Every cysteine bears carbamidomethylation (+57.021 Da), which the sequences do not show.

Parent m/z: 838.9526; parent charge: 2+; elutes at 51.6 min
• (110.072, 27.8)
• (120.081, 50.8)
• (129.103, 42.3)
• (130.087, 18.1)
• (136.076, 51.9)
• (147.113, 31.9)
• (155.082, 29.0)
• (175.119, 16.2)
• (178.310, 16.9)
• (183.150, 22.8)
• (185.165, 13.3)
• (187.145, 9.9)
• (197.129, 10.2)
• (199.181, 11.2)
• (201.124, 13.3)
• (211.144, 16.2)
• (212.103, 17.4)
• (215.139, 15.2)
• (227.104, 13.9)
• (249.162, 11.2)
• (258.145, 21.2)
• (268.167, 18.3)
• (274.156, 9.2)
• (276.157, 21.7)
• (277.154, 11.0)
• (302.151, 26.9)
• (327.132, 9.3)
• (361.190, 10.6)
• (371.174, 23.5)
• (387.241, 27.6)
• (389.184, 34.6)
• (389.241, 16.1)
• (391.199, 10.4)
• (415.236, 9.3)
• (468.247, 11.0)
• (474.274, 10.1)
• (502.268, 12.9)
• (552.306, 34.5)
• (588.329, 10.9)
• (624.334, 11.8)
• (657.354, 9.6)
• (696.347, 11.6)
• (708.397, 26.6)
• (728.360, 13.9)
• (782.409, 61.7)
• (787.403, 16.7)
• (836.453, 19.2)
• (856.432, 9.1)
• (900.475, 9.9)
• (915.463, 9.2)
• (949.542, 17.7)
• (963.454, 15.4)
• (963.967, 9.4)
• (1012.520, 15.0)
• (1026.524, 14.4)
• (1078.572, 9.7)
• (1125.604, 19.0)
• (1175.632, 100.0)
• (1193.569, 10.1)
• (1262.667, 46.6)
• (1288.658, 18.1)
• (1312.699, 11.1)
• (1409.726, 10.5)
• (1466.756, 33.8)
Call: LPGFSPELQGVYIEK (0.99)
Modified residues: none
Explained intensity: 74%
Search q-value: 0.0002
Residues the ladder does not order: none
Explained peaks: 1175.632 = y10+; 782.409 = y14++; 136.076 = Y immonium; 120.081 = F immonium; 1262.667 = y11+; 129.103 = y1-H2O+; 389.184 = int(PGFS); 552.306 = y4+; 1466.756 = y13+; 147.113 = y1+; 155.082 = int(PG); 387.241 = a4+; 302.151 = int(PGF); 708.397 = y6+; 183.150 = a2+; 276.157 = y2+; 258.145 = y2-H2O+; 836.453 = y7+; 1125.604 = b11+; 268.167 = b3+; 130.087 = y1-NH3+; 1288.658 = b12+; 949.542 = y8+; 211.144 = b2+; 389.241 = y3+; 1026.524 = b10+; 227.104 = int(PE); 728.360 = b7+; 502.268 = b5+; 624.334 = int(PELQGV); 249.162 = int(YI-CO); 277.154 = int(YI); 468.247 = int(PELQ); 588.329 = y10++; 1409.726 = y12+; 474.274 = a5+; 1078.572 = y9+; 415.236 = b4+

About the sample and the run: Proteins were subjected to digestion with trypsin. Data were collected with HCD fragmentation on Orbitrap Fusion Lumos.